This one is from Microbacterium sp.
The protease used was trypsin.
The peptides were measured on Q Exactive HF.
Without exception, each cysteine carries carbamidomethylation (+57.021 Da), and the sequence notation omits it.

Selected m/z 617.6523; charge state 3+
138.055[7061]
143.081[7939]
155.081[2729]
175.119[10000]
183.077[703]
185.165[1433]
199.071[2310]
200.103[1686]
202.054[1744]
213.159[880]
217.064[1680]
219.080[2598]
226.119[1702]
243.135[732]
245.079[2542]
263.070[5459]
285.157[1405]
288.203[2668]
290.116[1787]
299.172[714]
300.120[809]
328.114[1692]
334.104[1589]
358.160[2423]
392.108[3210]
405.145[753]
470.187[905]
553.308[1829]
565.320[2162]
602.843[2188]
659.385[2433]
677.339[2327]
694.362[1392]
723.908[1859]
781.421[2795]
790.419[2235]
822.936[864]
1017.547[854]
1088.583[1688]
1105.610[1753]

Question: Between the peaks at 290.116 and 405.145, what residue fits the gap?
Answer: The spacing of 115.029 matches aspartate (D), whose residue mass is 115.027.

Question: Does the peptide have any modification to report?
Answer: Yes. Modification(s): oxidation on M3.

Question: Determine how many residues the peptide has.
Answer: The peptide has 16 residues.

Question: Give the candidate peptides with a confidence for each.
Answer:
1. AAM(+15.99)DELVANLIEAYRR, probability 0.99

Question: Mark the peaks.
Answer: 143.081 [b2], 175.119 [y1], 185.165 [int(LV-28)], 213.159 [int(LV)], 219.080 [int(AM(+15.99))], 226.119 [b3-64], 243.135 [int(EL)], 245.079 [int(DE)], 263.070 [int(M(+15.99)D)], 285.157 [int(VAN)], 290.116 [b3], 299.172 [int(ANL)], 334.104 [int(AM(+15.99)D)], 358.160 [int(DEL)], 405.145 [b4], 470.187 [b5-64], 553.308 [y9^2], 565.320 [y4], 602.843 [y10^2], 659.385 [y11^2], 677.339 [y5-17], 694.362 [y5], 723.908 [y12^2], 781.421 [y13^2], 790.419 [y6-17], 1017.547 [y8-17], 1088.583 [y9-17], 1105.610 [y9]